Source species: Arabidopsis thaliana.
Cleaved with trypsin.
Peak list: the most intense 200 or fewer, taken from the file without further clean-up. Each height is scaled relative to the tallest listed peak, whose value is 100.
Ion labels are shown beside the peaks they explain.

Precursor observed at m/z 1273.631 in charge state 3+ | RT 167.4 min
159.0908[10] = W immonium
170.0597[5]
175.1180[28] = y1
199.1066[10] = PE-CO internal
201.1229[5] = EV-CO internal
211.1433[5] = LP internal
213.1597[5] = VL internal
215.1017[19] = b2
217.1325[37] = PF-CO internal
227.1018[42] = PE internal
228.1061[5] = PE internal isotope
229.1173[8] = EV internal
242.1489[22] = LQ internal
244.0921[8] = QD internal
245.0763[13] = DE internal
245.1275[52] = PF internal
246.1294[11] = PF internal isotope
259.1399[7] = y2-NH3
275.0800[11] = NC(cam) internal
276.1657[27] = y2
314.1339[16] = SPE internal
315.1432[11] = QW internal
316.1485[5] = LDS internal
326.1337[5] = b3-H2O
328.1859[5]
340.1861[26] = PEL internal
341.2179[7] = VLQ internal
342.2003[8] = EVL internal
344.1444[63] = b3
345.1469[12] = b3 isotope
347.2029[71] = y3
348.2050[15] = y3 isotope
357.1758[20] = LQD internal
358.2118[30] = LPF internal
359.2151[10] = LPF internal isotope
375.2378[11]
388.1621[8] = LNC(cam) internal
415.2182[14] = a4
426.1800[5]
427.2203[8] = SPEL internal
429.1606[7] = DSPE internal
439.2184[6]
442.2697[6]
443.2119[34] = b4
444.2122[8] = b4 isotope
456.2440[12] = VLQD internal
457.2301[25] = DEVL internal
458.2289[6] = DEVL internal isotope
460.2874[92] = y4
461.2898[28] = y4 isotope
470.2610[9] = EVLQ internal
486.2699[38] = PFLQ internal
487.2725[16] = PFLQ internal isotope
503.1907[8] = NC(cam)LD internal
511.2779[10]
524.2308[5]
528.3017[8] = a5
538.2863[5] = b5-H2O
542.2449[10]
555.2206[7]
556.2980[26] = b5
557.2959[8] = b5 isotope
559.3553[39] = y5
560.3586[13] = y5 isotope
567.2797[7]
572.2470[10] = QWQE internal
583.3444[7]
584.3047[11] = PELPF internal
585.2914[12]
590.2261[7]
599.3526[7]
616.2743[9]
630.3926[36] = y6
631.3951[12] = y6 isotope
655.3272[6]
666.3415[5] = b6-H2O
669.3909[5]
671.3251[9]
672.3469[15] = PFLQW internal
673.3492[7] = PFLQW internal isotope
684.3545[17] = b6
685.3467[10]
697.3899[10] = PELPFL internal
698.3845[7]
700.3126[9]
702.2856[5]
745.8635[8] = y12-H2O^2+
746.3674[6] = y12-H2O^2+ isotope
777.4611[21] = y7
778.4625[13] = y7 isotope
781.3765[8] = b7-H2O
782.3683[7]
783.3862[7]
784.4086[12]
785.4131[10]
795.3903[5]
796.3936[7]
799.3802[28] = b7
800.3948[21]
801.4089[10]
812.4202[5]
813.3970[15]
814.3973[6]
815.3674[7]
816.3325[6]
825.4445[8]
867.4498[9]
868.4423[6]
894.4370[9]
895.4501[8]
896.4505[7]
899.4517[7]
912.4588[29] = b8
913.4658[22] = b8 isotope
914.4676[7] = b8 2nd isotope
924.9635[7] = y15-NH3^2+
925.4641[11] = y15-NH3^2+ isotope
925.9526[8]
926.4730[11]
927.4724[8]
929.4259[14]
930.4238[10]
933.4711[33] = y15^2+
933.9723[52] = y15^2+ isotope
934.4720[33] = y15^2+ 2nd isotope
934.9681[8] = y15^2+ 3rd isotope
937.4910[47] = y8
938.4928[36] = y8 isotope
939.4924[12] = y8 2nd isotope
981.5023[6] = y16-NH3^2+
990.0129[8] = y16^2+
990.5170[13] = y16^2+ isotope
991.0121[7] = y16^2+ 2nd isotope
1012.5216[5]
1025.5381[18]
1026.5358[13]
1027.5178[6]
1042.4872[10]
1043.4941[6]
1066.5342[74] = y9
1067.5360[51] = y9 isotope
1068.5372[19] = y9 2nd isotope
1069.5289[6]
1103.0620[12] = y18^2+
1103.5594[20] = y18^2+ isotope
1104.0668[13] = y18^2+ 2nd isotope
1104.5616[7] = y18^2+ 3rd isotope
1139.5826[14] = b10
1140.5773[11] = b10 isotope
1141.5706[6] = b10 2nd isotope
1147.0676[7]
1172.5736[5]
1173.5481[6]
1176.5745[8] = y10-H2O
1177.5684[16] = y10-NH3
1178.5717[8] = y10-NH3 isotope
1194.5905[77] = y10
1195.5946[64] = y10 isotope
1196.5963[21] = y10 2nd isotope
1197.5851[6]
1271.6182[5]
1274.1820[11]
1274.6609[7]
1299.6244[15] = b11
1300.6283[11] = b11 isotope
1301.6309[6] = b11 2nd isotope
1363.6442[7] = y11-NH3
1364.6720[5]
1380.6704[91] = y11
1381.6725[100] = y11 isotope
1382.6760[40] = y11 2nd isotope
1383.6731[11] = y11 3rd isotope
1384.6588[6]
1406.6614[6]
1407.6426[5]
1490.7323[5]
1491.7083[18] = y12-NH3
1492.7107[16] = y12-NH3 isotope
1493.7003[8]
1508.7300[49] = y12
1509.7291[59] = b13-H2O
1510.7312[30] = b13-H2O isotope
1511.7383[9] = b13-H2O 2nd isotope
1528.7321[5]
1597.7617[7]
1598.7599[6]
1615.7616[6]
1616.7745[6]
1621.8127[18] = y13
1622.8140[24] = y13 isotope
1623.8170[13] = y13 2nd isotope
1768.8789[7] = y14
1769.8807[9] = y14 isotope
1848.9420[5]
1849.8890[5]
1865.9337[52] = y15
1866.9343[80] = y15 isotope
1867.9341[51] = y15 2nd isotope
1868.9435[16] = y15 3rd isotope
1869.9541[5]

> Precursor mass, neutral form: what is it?
A neutral mass of 3817.871 Da follows from (m/z − 1.00728) × 3.

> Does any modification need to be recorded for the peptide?
Yes: carbamidomethylation on C11 and carbamidomethylation on C25.

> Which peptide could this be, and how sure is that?
VDEVLQDLLNC(cam)LDSPELPFLQWQEC(cam)FAVLATR (99%)

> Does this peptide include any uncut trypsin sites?
It has none.

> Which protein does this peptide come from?
Acetyl-CoA carboxylase 2 (ACC2, F4I1L3), residues 898 to 929; it is shared, with other genes numbering 4.